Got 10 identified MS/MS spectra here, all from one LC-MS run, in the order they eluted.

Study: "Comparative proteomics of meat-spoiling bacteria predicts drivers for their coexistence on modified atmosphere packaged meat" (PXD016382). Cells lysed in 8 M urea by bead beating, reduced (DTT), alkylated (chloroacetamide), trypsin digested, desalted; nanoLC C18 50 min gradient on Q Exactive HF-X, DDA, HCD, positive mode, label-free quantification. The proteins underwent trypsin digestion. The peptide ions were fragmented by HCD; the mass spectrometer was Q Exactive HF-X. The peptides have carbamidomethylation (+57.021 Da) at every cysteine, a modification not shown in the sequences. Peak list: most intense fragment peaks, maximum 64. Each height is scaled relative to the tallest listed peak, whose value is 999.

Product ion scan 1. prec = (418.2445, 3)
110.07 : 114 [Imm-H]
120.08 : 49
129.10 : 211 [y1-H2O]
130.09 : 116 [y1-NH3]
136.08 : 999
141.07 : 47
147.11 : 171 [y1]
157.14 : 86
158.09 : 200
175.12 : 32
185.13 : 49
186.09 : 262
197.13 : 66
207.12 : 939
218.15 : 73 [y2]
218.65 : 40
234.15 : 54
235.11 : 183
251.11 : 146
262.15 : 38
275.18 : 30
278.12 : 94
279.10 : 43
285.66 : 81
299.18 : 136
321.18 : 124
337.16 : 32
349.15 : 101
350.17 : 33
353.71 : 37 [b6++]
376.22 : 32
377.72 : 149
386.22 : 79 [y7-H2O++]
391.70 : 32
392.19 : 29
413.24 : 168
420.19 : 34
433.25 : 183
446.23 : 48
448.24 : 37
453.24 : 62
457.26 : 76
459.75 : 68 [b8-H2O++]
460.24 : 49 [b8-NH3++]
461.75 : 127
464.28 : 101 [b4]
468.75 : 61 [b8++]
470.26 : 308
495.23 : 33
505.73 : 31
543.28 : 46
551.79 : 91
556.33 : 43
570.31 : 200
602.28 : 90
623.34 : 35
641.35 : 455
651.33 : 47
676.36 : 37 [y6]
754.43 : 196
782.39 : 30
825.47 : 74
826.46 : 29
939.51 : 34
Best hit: LRGHIEETVAK
Conf.: 90%
Modified residues: none | Precursor mass error: +14.5 ppm | Explained intensity: 15% | Cleavages seen: 6 of 10 | Order not fixed by the main ion series: L1-H4, E7-T8

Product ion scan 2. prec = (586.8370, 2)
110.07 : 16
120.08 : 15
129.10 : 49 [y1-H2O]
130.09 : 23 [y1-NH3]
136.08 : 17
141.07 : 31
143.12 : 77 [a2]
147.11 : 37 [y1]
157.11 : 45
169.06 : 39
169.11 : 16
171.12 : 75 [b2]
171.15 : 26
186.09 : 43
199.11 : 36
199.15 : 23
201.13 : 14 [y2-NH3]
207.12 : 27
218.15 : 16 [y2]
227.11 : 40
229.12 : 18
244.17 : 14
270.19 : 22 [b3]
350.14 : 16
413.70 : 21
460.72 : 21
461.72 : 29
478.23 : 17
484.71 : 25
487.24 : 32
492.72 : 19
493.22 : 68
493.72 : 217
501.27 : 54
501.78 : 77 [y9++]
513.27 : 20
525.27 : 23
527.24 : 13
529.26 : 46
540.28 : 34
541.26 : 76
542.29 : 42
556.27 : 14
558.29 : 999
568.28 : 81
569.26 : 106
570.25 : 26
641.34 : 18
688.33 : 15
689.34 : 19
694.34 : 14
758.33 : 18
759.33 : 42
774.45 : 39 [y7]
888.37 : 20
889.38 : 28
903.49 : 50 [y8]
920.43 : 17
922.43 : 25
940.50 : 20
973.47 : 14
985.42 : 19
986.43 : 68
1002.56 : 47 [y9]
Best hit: AVVEAEKEVAK
Conf.: 90%
Modified residues: none | Precursor mass error: +12.4 ppm | Explained intensity: 16% | Cleavages seen: 5 of 10 | Order not fixed by the main ion series: A1-V2, A5-V9

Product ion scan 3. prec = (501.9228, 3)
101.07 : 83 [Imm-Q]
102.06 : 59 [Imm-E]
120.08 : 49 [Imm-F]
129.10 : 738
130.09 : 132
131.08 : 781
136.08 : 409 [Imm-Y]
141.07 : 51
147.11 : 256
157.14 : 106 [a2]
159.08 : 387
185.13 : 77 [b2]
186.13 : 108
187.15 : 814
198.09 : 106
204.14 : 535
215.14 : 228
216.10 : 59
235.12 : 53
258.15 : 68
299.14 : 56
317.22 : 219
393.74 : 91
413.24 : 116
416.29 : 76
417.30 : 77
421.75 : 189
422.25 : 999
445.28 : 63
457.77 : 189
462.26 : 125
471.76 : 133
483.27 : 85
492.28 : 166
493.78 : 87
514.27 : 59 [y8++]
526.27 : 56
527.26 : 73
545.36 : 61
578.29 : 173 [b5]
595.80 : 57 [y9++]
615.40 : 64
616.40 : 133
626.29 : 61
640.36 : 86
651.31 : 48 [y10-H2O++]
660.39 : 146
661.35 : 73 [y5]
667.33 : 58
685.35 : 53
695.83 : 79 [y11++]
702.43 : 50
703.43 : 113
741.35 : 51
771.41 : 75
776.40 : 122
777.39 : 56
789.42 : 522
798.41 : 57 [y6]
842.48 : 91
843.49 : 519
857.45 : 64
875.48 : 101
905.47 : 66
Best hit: LAEYTQHHFTTR
Conf.: 90%
Modified residues: none | Precursor mass error: +13.2 ppm | Explained intensity: 12% | Cleavages seen: 7 of 11 | Order not fixed by the main ion series: H8-R12

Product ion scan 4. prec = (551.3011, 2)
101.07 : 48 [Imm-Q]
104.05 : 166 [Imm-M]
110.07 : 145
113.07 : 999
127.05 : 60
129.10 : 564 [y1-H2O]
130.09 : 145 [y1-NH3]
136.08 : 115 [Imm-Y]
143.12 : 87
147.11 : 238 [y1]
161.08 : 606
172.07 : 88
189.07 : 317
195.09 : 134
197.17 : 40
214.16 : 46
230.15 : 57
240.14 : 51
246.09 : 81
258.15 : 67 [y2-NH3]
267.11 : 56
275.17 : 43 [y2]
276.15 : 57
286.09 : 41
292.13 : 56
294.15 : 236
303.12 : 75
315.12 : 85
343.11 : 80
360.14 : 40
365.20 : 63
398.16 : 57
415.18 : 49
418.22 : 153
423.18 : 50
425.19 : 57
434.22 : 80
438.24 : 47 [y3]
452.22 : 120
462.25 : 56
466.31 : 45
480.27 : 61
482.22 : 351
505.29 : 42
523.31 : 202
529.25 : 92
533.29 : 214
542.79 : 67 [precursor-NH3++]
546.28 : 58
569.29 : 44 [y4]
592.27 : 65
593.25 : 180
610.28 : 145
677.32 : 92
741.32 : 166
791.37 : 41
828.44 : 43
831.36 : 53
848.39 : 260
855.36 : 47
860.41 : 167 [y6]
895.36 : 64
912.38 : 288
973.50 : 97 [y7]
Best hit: KLYQMYQK
Conf.: 90%
Modified residues: none | Precursor mass error: +17.0 ppm | Explained intensity: 21% | Cleavages seen: 6 of 7 | Order not fixed by the main ion series: Y3-Q4
Likely also present: GMGNMQGM[+15.9949]MK, 2+, precursor 550.73. Ions: 189.07 -> b2; 246.09 -> b3; 360.14 -> b4; 425.19 -> y3; 482.22 -> y4; 610.28 -> y5; 741.32 -> y6; 855.36 -> y7; 912.38 -> y8

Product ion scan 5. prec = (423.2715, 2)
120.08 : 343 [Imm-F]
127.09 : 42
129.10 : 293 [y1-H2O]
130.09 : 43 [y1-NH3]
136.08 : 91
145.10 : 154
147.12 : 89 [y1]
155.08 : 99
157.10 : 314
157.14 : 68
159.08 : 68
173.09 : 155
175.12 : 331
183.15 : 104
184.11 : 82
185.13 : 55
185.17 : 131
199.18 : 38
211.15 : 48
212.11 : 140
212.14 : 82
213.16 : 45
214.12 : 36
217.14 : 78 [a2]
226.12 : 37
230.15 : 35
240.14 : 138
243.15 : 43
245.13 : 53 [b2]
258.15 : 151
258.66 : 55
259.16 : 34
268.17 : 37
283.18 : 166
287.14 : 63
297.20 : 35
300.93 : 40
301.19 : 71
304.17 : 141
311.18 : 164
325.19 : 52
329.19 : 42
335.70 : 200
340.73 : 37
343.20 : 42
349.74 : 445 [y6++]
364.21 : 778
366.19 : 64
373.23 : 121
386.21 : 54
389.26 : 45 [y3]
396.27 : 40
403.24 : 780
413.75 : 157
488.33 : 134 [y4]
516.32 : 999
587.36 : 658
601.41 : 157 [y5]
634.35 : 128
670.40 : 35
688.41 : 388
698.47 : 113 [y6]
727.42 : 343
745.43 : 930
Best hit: FPIVNKK
Conf.: 90%
Modified residues: none | Precursor mass error: +13.4 ppm | Explained intensity: 16% | Cleavages seen: 5 of 6 | Order not fixed by the main ion series: N5-K6
Likely also present: VGTAIVER, 2+, precursor 422.75. Ions: 157.10 -> b2; 175.12 -> y1; 258.15 -> b3; 304.17 -> y2; 329.19 -> b4; 403.24 -> y3; 516.32 -> y4; 587.36 -> y5; 688.41 -> y6; 745.43 -> y7

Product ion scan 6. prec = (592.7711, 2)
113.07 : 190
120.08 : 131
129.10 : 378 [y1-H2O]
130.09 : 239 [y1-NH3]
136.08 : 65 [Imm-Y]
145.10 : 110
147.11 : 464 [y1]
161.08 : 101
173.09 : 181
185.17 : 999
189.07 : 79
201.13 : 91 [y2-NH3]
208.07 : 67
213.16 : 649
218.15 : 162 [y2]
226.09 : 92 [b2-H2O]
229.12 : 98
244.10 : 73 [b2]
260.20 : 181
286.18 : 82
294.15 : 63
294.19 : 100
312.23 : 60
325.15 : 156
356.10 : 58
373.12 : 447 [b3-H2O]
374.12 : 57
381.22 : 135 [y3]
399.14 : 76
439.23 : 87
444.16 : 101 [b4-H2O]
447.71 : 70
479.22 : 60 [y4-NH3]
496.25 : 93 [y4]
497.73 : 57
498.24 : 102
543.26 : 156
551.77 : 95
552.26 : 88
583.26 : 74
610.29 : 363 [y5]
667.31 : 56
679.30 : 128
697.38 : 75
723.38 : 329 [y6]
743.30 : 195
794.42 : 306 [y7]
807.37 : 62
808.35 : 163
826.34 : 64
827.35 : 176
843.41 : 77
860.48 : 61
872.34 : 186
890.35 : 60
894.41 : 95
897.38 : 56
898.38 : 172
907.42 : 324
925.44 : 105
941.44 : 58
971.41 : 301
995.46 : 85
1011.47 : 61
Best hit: ENM[+15.9949]ALNDYAK
Conf.: 90%
Modified residues: oxidation on M3 | Precursor mass error: +8.2 ppm | Explained intensity: 34% | Cleavages seen: 8 of 9 | Order not fixed by the main ion series: E1-N2
Likely also present: VIVEGM[+15.9949]NMM[+15.9949]K, 2+, precursor 592.29. Ions: 213.16 -> b2; 294.15 -> y2; 312.23 -> b3; 743.30 -> y6; 872.34 -> y7; 971.41 -> y8

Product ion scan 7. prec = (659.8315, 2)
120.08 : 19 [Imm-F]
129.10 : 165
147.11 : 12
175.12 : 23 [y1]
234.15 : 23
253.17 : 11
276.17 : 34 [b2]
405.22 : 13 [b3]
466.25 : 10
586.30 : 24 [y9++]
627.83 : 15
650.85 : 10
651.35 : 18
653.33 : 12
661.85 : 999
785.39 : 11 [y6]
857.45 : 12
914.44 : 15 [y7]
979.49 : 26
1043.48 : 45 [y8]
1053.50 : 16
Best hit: FKEEYVAYNR
Conf.: 90%
Modified residues: none | Precursor mass error: +9.9 ppm | Explained intensity: 12% | Cleavages seen: 5 of 9 | Order not fixed by the main ion series: Y5-N9

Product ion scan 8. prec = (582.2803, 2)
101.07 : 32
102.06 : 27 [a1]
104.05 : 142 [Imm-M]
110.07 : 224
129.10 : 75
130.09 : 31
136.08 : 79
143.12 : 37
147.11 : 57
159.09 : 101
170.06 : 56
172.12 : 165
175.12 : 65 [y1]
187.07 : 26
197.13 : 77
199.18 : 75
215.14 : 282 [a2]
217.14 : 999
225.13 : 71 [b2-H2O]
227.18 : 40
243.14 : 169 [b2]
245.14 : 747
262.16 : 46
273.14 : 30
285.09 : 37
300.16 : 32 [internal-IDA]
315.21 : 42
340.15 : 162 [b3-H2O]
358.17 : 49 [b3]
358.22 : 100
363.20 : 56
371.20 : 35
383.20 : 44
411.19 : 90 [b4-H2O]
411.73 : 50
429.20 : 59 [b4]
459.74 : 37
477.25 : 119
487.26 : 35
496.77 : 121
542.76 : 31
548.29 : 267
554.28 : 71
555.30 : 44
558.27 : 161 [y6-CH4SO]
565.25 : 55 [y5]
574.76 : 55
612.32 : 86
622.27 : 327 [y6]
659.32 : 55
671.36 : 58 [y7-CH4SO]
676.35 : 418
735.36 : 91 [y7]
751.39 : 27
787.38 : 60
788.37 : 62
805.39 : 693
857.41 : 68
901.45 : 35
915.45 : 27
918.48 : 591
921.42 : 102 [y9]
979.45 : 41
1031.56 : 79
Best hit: EIDALGGEM[+15.9949]GR
Conf.: 99%
Modified residues: oxidation on M9 | Precursor mass error: +14.8 ppm | Explained intensity: 24% | Cleavages seen: 6 of 10 | Order not fixed by the main ion series: E1-I2, G7-G10

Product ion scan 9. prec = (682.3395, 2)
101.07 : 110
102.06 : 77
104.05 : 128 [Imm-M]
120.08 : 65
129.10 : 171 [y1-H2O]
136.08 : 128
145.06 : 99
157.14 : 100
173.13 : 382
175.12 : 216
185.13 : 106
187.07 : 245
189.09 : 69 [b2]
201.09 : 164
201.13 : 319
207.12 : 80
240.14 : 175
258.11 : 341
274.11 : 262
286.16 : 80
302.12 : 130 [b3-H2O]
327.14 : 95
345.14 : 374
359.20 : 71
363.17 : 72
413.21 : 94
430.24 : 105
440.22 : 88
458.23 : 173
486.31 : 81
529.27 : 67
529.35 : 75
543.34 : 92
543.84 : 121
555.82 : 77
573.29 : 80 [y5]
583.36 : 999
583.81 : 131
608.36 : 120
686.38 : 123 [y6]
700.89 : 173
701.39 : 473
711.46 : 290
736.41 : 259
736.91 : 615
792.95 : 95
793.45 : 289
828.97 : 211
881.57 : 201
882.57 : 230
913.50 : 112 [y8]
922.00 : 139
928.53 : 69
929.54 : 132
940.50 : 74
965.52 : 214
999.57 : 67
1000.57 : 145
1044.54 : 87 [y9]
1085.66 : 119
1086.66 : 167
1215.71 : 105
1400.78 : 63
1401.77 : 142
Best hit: STMMNILTGMHK
Conf.: 90%
Modified residues: none | Precursor mass error: +13.7 ppm | Explained intensity: 8% | Cleavages seen: 5 of 11 | Order not fixed by the main ion series: S1-T2, N5-I6, T8-K12

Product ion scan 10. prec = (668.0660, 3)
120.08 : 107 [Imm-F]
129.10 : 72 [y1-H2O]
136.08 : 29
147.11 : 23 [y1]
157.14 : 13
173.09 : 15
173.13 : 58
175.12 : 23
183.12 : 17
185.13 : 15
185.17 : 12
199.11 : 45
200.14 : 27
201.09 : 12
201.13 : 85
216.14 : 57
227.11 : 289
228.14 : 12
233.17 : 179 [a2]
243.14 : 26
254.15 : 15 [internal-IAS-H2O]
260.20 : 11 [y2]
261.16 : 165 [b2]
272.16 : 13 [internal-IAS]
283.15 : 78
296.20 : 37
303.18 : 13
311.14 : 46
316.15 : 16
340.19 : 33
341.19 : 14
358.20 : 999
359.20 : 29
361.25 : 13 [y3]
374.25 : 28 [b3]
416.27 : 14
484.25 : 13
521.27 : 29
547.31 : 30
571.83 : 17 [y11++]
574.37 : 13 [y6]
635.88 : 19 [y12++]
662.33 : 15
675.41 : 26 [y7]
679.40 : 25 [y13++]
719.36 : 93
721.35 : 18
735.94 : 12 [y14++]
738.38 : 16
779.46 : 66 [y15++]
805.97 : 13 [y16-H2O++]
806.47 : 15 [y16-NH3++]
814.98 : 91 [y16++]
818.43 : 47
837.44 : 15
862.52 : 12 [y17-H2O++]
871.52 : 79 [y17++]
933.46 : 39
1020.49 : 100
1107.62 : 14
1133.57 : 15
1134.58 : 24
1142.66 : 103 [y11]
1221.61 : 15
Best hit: LFIASLSKPEQLTAAATLK
Conf.: 99%
Modified residues: none | Precursor mass error: +12.5 ppm | Explained intensity: 31% | Cleavages seen: 12 of 18 | Order not fixed by the main ion series: L1-F2, P9-L12
Likely also present: LSISDVGDMIQR, 2+, precursor 667.35. Ions: 175.12 -> y1; 201.13 -> b2; 303.18 -> y2; 416.27 -> y3; 547.31 -> y4; 719.36 -> y6; 818.43 -> y7; 933.46 -> y8; 1020.49 -> y9